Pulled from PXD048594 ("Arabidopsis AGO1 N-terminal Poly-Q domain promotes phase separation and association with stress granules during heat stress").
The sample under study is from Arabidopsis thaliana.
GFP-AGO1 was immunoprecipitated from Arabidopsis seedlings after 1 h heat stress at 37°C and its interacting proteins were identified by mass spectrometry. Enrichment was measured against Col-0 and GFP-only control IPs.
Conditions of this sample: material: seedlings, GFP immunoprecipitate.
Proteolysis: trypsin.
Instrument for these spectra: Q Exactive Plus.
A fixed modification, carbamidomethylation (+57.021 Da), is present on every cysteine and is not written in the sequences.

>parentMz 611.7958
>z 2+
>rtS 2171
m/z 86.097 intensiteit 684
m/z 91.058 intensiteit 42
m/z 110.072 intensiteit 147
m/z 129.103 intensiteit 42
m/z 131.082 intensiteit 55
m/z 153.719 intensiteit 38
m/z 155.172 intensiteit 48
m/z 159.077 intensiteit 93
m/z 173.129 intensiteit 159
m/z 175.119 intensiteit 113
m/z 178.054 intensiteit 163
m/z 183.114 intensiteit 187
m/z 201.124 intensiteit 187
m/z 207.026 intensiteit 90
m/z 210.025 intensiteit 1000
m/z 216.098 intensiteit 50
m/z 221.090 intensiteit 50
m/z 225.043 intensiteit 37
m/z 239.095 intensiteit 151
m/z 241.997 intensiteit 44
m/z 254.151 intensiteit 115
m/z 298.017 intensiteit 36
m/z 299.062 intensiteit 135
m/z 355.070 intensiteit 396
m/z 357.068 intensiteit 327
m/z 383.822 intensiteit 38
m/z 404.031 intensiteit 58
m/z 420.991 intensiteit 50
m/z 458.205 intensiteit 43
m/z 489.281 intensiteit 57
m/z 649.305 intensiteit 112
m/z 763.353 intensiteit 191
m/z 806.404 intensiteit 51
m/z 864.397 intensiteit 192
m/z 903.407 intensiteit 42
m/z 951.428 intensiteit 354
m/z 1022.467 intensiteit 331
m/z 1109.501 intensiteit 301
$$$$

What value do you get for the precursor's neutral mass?
Computed: 1221.577 Da. Method: (m/z − 1.00728) × 2.

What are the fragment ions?
175.119 is y1; 489.281 is y4; 649.305 is y5; 763.353 is y6; 864.397 is y7; 951.428 is y8; 1022.467 is y9; 1109.501 is y10; 201.124 is b2; 183.114 is b2-H2O; 254.151 is b3-H2O; 173.129 is a2; 131.082 is internal SA-CO; 159.077 is internal SA; 216.098 is internal TN; 86.097 is immonium L/I

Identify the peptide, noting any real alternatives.
ISASTNCNTVR
Match confidence: 99%

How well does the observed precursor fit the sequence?
Referenced to the computed m/z of 611.7959, the error is -0.1 ppm.

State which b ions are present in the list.
b2.